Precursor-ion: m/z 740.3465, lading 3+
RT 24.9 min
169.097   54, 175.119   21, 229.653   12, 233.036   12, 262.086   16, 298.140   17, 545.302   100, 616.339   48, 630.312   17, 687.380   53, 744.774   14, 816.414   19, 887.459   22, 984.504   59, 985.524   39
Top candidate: M(+15.99)NDAGTPKDTSTPAEAAPTTAR (fairly confident)
Modified residues: oxidation on M1
Calculated mass: 2218.0172 Da
Mass error: +0.2 ppm
Intensity explained: 85%
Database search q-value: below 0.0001
Observed mass: 2218.018 Da
Assigned peaks:
169.097   54 (internal PA), 175.119   21 (y1), 229.653   12 (?), 233.036   12 (?), 262.086   16 (b2), 298.140   17 (internal PAE), 545.302   100 (y5), 616.339   48 (y6), 630.312   17 (internal PKDTST), 687.380   53 (y7), 744.774   14 (?), 816.414   19 (y8), 887.459   22 (y9), 984.504   59 (y10), 985.524   39 (?)

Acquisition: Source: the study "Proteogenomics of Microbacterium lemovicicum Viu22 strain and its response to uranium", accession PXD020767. The sample material stems from Microbacterium sp. LEw-1055. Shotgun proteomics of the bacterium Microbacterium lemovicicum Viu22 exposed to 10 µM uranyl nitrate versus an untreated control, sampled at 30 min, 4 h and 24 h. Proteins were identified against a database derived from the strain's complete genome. Sample conditions: strain: Viu22. The digesting enzyme was trypsin. Measurements were performed with Q Exactive HF as the instrument.